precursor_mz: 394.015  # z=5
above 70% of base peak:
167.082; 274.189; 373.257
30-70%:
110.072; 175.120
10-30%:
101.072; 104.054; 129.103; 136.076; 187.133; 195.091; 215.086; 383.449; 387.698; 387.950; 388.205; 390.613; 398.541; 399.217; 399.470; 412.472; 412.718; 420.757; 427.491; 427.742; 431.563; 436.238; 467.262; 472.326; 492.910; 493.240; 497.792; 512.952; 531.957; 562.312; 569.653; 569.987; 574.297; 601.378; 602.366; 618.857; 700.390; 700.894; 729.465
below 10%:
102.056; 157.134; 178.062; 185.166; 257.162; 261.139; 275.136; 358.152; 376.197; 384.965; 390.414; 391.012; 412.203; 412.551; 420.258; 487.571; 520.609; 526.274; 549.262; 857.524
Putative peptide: QMLGHYLEHQKEVVVR
Posterior probability: 99%
Other contenders: none
Precursor neutral mass: 1965.039 Da; Order not shown by the fragments: Q1-M2, K11-E12
Peak identities: a1 = 101.072, E immonium = 102.056, M immonium = 104.054, H immonium = 110.072, Y immonium = 136.076, y1 = 175.120, y3^2 = 187.133, y2-17 = 257.162, y2 = 274.189, b5-18^2 = 275.136, GHY internal = 358.152, y3 = 373.257, precursor-18^5 = 390.414, precursor-17^5 = 390.613, b4-18 = 412.203, y7-18^2 = 420.258, y7-17^2 = 420.757, y11^3 = 467.262, y4 = 472.326, y8^2 = 497.792, y12^3 = 512.952, y13^3 = 531.957, b5-18 = 549.262, y9^2 = 562.312, y14^3 = 569.653, y14^3 M+1 = 569.987, y10^2 = 618.857, y11^2 = 700.390, y11^2 M+1 = 700.894, y6 = 729.465, y7 = 857.524

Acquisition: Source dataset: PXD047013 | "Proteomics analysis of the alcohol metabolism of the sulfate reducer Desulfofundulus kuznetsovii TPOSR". The sample was sourced from Desulfofundulus sp. TPOSR. Sample conditions: strain: TPOSR (DSM 110707); genome: GCF_011393055.1; material: cells; treatment: lactate (20 mM) as electron donor; time: mid-exponential phase. enzyme=trypsin. Precursors were fragmented using HCD; instrument: Orbitrap Exploris 480.